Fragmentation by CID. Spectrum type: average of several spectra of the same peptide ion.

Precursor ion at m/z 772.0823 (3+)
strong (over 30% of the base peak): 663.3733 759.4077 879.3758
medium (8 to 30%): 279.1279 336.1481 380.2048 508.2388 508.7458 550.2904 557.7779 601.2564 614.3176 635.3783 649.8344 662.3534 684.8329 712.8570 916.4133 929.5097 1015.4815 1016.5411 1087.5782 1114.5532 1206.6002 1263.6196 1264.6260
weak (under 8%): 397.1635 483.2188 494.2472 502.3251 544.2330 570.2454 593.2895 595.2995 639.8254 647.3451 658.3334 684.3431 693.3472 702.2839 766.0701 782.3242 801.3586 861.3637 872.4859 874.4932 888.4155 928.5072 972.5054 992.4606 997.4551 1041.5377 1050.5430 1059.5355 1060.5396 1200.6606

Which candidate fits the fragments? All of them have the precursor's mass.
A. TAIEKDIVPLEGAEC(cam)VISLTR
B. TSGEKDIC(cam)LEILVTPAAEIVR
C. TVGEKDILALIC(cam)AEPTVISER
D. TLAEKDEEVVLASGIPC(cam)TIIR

Select D (TLAEKDEEVVLASGIPC(cam)TIIR). The b and y ions that match come to 1 for A, 0 for B, 0 for C and 19 for D.

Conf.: very strong
What each peak is:
  380.2048 y6 2+
  502.3251 y4
  508.2388 b9 2+
  508.7458 b9 2+ M+1
  557.7779 b10 2+
  614.3176 b11 2+
  649.8344 b12 2+
  658.3334 b6
  662.3534 y5
  684.3431 b13-H2O 2+
  684.8329 b13-NH3 2+
  693.3472 b13 2+
  712.8570 b14-H2O 2+
  759.4077 y6
  766.0701 p-H2O 3+
  872.4859 y7
  888.4155 a8
  916.4133 b8
  929.5097 y8
  997.4551 b9-H2O
  1015.4815 b9
  1016.5411 y9
  1041.5377 y19-H2O 2+
  1050.5430 y19 2+
  1087.5782 y10
  1114.5532 b10
  1200.6606 y11